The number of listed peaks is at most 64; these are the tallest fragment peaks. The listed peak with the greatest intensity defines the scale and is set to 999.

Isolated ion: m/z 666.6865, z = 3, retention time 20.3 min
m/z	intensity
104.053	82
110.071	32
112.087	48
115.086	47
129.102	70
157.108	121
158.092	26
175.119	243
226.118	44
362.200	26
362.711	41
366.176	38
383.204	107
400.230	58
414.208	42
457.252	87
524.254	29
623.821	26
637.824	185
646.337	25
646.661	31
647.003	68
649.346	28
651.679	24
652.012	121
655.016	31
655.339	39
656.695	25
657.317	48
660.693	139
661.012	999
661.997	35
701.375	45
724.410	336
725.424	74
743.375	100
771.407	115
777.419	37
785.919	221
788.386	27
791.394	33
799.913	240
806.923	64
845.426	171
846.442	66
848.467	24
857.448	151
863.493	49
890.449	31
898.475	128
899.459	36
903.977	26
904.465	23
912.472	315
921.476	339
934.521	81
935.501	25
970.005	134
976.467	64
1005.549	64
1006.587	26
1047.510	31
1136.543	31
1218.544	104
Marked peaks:
ion	m/z
y1 +R	175.119
y3 +PQ	400.230
y6 +PNL	724.410
y6^2	362.711
y12^2	649.346
y14^2 +PF	771.407
y15^2 +A	806.923
y16^2 +T	857.448
y17^2 +Q	921.476
b4	457.252
b6 +PF	701.375
b8 +SG	845.426
b9 +M	976.467
b10 +A	1047.510
b10^2	524.254
b12^2 +AR	637.824
b14^2 +PN	743.375
b15^2 +L	799.913
b17^2 +PQ	912.472
y1-H2O	157.108
y1-NH3	158.092
y3-NH3	383.204
y7-NH3	863.493
y8-NH3	934.521
b8-H2O^2	414.208
b15-NH3^2	791.394
precursor-NH3^3	661.012
int. PQ	226.118
Imm-M	104.053
Imm-R-NH3	112.087
Suggested sequence: RQTAPFSGMAARPNLPQR
P(correct): 0.99
Molecular formula: C85H140N30O24S
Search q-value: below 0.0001
Protein: PDZ/DHR/GLGF domain protein (Amuc_1844, B2UN50)
Protein positions: 174-191
Precursor neutral mass: 1997.038 Da
Order not shown by the fragments: P5-F6, S7-G8, A11-R12, P13-N14, P16-Q17

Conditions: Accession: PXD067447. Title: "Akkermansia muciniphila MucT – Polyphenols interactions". The sample is from Akkermansia muciniphila ATCC BAA-835. Cell pellets lysed by sonication in Tris buffer, proteins reduced, alkylated and trypsin digested; peptides analysed by nanoLC-MS/MS on an nLC1000 with an Orbitrap Exploris 480. Digestion was done with trypsin. Mass spectrometer: Orbitrap Exploris 480. Fragmentation method: HCD.